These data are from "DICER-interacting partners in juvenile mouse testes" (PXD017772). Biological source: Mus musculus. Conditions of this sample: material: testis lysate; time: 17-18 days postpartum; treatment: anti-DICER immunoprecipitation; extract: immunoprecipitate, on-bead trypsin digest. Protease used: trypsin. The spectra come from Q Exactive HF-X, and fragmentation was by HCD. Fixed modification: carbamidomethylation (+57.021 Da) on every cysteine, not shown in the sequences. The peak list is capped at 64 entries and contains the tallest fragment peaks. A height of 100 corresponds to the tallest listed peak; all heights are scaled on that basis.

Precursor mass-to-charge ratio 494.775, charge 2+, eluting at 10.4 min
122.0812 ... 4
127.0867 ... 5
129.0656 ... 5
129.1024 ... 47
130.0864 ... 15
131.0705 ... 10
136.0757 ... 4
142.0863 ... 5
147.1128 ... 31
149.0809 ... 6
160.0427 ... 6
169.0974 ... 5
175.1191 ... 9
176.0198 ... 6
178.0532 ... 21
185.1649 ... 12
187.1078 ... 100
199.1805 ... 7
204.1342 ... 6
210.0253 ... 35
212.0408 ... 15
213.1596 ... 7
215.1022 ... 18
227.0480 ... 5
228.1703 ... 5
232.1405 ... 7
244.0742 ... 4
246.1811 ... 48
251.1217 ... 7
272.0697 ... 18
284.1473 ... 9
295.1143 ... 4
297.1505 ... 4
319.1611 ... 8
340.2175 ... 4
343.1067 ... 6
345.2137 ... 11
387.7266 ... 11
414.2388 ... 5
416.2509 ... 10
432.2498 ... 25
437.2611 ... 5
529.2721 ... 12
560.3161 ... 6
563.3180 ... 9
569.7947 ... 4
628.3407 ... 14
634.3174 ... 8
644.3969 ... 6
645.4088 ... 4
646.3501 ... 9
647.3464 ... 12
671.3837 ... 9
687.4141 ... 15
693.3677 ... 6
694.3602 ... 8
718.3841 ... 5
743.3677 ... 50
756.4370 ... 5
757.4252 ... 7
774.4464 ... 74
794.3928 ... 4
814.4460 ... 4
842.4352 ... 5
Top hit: DVSGLRDVK
Probability: 0.98
Elemental formula: C41H73N13O15
Calculated mass: 987.5349 Da
Matched intensity: 53%
Cleavages seen: 6 of 8
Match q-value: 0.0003
Protein match: GTP-binding protein 4 (Gtpbp4, Q99ME9)
Location: 576-584
Species: Mus musculus
Order not fixed by the main ion series: G4-R6
Annotated peaks: 129.1024 = y1-H2O; 130.0864 = y1-NH3; 147.1128 = y1; 187.1078 = a2; 215.1022 = b2; 228.1703 = y2-H2O; 246.1811 = y2; 387.7266 = y7 2+; 437.2611 = y8 2+; 628.3407 = b6; 687.4141 = y6; 743.3677 = b7; 756.4370 = y7-H2O; 757.4252 = y7-NH3; 774.4464 = y7; 814.4460 = a8; 842.4352 = b8